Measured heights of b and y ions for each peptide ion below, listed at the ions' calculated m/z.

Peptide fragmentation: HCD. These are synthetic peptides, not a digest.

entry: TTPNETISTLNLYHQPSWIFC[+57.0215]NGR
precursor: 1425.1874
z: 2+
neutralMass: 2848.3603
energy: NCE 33
msms:
  - [175.1190, 81, "y1"]
  - [506.2140, 107, "y4"]
  - [653.2824, 240, "y5"]
  - [952.4458, 79, "y7"]
  - [1136.5305, 999, "y9"]
  - [1264.5891, 291, "y10"]
  - [1324.1398, 94, "y22++"]
  - [1401.6481, 274, "y11"]
  - [1564.7114, 160, "y12"]
  - [1791.8384, 145, "y14"]

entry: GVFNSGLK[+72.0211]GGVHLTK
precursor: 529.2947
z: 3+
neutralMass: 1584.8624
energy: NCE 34
msms:
  - [147.1128, 257, "y1"]
  - [157.0972, 221, "b2"]
  - [248.1605, 233, "y2"]
  - [304.1656, 53, "b3"]
  - [356.2110, 50, "y7++"]
  - [361.2445, 95, "y3"]
  - [438.2347, 70, "b8++"]
  - [456.2691, 254, "y8++"]
  - [498.3035, 172, "y4"]
  - [512.8111, 78, "y9++"]
  - [541.3218, 111, "y10++"]
  - [584.8379, 319, "y11++"]
  - [641.8593, 136, "y12++"]
  - [654.3933, 98, "y6"]
  - [711.4148, 999, "y7"]
  - [715.3936, 70, "y13++"]
  - [911.5309, 554, "y8"]
  - [1024.6150, 73, "y9"]
  - [1081.6365, 129, "y10"]
  - [1168.6685, 125, "y11"]

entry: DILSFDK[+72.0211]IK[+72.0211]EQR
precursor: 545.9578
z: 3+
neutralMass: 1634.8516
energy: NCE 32
msms:
  - [152.0924, 30, "y2++"]
  - [175.1190, 524, "y1"]
  - [216.6137, 26, "y3++"]
  - [229.1183, 636, "b2"]
  - [303.1775, 414, "y2"]
  - [316.6718, 243, "y4++"]
  - [342.2024, 221, "b3"]
  - [373.2138, 170, "y5++"]
  - [429.2344, 253, "b4"]
  - [432.2201, 934, "y3"]
  - [473.2718, 144, "y6++"]
  - [530.7853, 14, "y7++"]
  - [576.3028, 33, "b5"]
  - [604.3195, 82, "y8++"]
  - [632.3362, 999, "y4"]
  - [647.8355, 8, "y9++"]
  - [691.3297, 50, "b6"]
  - [704.3776, 88, "y10++"]
  - [745.4203, 358, "y5"]
  - [891.4458, 50, "b7"]
  - [945.5364, 211, "y6"]
  - [1060.5634, 175, "y7"]
  - [1207.6317, 48, "y8"]
  - [1294.6637, 54, "y9"]

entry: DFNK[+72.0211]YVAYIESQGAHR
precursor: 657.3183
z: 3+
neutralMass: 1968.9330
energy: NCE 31
msms:
  - [175.1190, 921, "y1"]
  - [263.1026, 192, "b2"]
  - [377.1456, 163, "b3"]
  - [392.6884, 316, "y7++"]
  - [440.2365, 501, "y4"]
  - [449.2305, 279, "y8++"]
  - [530.7621, 240, "y9++"]
  - [566.2807, 147, "y10++"]
  - [568.2950, 151, "y5"]
  - [577.2617, 114, "b4"]
  - [615.8149, 58, "y11++"]
  - [655.3270, 775, "y6"]
  - [697.3466, 294, "y12++"]
  - [740.3250, 30, "b5"]
  - [784.3696, 999, "y7"]
  - [854.4261, 213, "y14++"]
  - [897.4537, 511, "y8"]
  - [1060.5171, 253, "y9"]
  - [1131.5542, 218, "y10"]
  - [1230.6226, 72, "y11"]
  - [1393.6859, 58, "y12"]

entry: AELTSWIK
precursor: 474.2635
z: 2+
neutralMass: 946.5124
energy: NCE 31
msms:
  - [147.1128, 548, "y1"]
  - [201.0870, 999, "b2"]
  - [260.1969, 367, "y2"]
  - [267.1577, 13, "y4++"]
  - [314.1711, 72, "b3"]
  - [446.2762, 246, "y3"]
  - [502.2508, 27, "b5"]
  - [533.3082, 295, "y4"]
  - [634.3559, 459, "y5"]
  - [747.4399, 808, "y6"]
  - [801.4141, 8, "b7"]
  - [876.4825, 51, "y7"]